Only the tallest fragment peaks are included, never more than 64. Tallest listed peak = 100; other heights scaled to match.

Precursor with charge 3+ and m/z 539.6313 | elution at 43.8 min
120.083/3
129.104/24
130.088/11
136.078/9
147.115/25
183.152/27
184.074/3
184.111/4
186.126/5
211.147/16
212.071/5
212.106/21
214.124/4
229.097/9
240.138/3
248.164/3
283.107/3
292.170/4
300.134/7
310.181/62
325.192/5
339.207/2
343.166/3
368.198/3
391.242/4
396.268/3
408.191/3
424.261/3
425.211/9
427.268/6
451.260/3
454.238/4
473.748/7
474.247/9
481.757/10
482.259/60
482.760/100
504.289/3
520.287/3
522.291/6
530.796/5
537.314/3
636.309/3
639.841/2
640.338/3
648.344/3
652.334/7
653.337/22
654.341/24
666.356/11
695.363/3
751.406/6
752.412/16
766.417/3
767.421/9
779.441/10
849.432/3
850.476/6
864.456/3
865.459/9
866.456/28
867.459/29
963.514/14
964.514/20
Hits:
1. PLQSVDIDTKEPFK	likely, 75%
Neutral mass: 1615.872 Da
Identified fragments: {"120.083": "imm(F)", "129.104": "y1-H2O", "130.088": "y1-NH3", "147.115": "y1", "183.152": "a2", "211.147": "b2", "339.207": "b3", "391.242": "y3", "520.287": "y4", "639.841": "y11++", "640.338": "b6", "695.363": "y12-NH3++", "751.406": "y13-H2O++", "864.456": "y7"}

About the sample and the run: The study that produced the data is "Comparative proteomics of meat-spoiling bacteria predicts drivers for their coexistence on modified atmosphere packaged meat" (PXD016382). For digestion, trypsin was used. The mass spectrometer used was Q Exactive HF-X, with HCD as the fragmentation method.